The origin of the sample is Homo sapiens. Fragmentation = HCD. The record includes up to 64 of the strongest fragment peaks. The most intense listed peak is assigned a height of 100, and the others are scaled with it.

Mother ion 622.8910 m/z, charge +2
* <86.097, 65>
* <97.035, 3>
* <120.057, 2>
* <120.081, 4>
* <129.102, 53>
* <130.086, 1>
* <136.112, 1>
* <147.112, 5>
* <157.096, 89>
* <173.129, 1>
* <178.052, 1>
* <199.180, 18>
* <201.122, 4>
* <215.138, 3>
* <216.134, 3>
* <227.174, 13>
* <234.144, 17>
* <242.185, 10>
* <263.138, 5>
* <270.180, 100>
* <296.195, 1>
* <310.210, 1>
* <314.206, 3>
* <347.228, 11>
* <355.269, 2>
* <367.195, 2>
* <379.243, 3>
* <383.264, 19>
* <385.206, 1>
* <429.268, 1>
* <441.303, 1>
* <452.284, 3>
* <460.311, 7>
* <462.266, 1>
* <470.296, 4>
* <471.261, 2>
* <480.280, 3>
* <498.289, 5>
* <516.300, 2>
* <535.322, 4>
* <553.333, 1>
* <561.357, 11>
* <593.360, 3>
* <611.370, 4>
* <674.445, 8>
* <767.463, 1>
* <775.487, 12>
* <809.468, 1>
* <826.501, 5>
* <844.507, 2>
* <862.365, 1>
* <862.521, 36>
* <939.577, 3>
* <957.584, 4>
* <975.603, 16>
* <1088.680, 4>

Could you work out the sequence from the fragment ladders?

The precursor ion (m/z 622.8910, charge 2+) has a neutral mass of 1243.767 Da.

y ions, from the C-terminus, starting at water plus a proton (19.018):
y1 147.112: +128.094 = K
y2 234.144: +87.032 = S
y3 347.228: +113.084 = L/I
y4 460.311: +113.083 = L/I
y5 561.357: +101.046 = T
y6 674.445: +113.088 = L/I
y7 775.487: +101.042 = T
y8 862.521: +87.034 = S
y9 975.603: +113.082 = L/I
y10 1088.680: +113.077 = L/I
From the last y ion to the whole peptide (MH+): 156.09 = a gap that may be R, or G + V (this step gives no order)

The b ions, taken from the N-terminus, build up from a proton (1.007):
b? 157.096: +156.089 = a gap that may be R, or G + V (this step gives no order)
b? 270.180: +113.084 = L/I
b? 383.264: +113.084 = L/I
b? 470.296: +87.032 = S

These steps get as far as (156.089 Da)LLSTLTLLSK, leaving the gaps open. Any L could be I.

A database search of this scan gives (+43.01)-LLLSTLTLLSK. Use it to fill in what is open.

- (+43.01)-L: calculated 156.090, observed 156.089
Calculated mass 1243.775 Da; observed 1243.767 Da.

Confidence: very strong, 99%
Assignments: 86.097 Imm-L/I, 129.102 a1, 130.086 y1-17, 147.112 y1, 157.096 b1, 173.129 internal-LS-28, 199.180 internal-LL-28, 201.122 internal-LS, 215.138 internal-TL, 216.134 y2-18, 227.174 internal-LL, 234.144 y2, 242.185 a2, 270.180 b2, 296.195 internal-LLS-18, 314.206 internal-LLS, 347.228 y3, 355.269 a3, 379.243 y7-18(2+), 383.264 b3, 429.268 internal-TLTL, 441.303 internal-LTLL, 452.284 b4-18, 460.311 y4, 470.296 b4, 553.333 b5-18, 561.357 y5, 674.445 y6, 767.463 b7-18, 775.487 y7, 844.507 y8-18, 862.521 y8, 957.584 y9-18, 975.603 y9, 1088.680 y10